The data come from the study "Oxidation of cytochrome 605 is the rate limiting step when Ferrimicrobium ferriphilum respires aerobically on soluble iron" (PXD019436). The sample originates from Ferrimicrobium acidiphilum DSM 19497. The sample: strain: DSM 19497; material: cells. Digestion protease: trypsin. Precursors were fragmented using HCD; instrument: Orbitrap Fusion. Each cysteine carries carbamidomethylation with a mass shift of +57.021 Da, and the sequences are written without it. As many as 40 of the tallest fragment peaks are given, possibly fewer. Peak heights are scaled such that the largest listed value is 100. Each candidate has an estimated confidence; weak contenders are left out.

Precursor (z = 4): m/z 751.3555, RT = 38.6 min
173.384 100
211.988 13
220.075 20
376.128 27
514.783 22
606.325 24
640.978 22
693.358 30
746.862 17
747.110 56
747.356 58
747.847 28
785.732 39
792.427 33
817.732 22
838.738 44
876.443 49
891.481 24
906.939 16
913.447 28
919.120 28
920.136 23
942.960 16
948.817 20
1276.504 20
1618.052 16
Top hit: CSQLCGLYHADM(ox)LFYVHVVSPSQFK
Probability: 90%
Elemental formula: C135H200N34O38S3 | Intensity explained: 55% | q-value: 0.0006 | Protein match: Cytochrome c oxidase subunit 2 (ctaC1, A0A0D8FYN9) | Location: 225-249 | Taxon: Ferrimicrobium acidiphilum | Measured neutral mass: 3001.393 Da | Order not fixed by the main ion series: C1-S2, C5-V16, P21-K25
Fragment ions: 606.325: y5 | 693.358: y6 | 792.427: y7 | 891.481: y8 | 514.783: y9²⁺ | 838.738: y21³⁺ | 876.443: y22³⁺ | 919.120: y23³⁺ | 376.128: b3 | 220.075: a2 | 746.862: precursor-H2O⁴⁺ | 747.110: precursor-NH3⁴⁺ | 747.356: precursor-NH3⁴⁺ M+1